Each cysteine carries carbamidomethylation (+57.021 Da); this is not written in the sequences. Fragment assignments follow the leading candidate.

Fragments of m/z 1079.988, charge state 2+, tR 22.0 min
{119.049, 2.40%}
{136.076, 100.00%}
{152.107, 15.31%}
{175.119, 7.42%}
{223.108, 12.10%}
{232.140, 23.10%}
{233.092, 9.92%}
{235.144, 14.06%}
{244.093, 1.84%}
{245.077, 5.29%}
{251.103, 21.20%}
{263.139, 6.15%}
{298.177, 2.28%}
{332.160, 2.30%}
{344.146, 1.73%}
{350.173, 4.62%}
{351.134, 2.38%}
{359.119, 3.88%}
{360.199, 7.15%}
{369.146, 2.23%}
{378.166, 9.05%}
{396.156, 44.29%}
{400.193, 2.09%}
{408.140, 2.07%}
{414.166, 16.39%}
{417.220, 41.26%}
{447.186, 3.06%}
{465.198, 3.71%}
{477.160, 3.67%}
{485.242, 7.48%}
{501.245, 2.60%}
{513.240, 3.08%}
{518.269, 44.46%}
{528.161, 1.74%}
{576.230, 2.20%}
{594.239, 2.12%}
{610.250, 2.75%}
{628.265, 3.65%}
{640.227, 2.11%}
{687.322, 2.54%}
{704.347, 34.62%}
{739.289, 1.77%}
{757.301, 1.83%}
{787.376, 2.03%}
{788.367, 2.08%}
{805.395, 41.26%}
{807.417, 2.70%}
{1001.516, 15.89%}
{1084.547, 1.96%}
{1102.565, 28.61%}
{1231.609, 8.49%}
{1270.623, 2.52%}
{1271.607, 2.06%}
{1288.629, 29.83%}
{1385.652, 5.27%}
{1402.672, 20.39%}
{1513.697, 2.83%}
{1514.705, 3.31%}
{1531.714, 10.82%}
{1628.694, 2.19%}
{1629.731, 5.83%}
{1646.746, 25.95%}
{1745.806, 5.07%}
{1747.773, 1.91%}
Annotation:
136.08 Imm-Y
175.12 y1
223.11 a2
232.14 y2
233.09 b2-18
235.14 int YV-28
244.09 int EN
245.08 int DE
251.10 b2
263.14 int YV
298.18 int TK(+68.03)
332.16 int SYV-18
344.15 int VDE
350.17 int SYV
359.12 int DEN
360.20 y3
378.17 int YVD
396.16 b3-18
400.19 y4-17
414.17 b3
417.22 y4
465.20 int SYVD
485.24 a4
501.25 y5-17
513.24 b4
518.27 y5
610.25 b5-18
628.27 b5
687.32 y6-17
704.35 y6
739.29 b6-18
757.30 b6
788.37 y7-17
805.40 y7
1001.52 y8
1084.55 y9-18
1102.57 y9
1231.61 y10
1270.62 y11-18
1271.61 y11-17
1288.63 y11
1385.65 y12-17
1402.67 y12
1513.70 y13-18
1514.71 y13-18 iso1
1531.71 y13
1646.75 y14
1745.81 y15
Sequence: YSYVDENGETK(+68.03)TWTGQGR [secure, 99%]
Mods: crotonylation on K11; Share of listed intensity explained: 92%; Cleavages seen: 16 of 17; Protein: DNA-binding protein H-NS (hns, P0ACG0); Location: 97-114; Species: Escherichia coli; Residues whose order the peaks leave open: Y1-S2

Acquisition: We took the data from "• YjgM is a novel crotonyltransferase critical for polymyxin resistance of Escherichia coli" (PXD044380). The sample material stems from Escherichia coli. The sample: material: whole-cell protein; genotype: wild type; extract: crotonyl-lysine peptide enrichment. Proteolysis was carried out with trypsin. Precursors were fragmented using HCD; instrument: Q Exactive.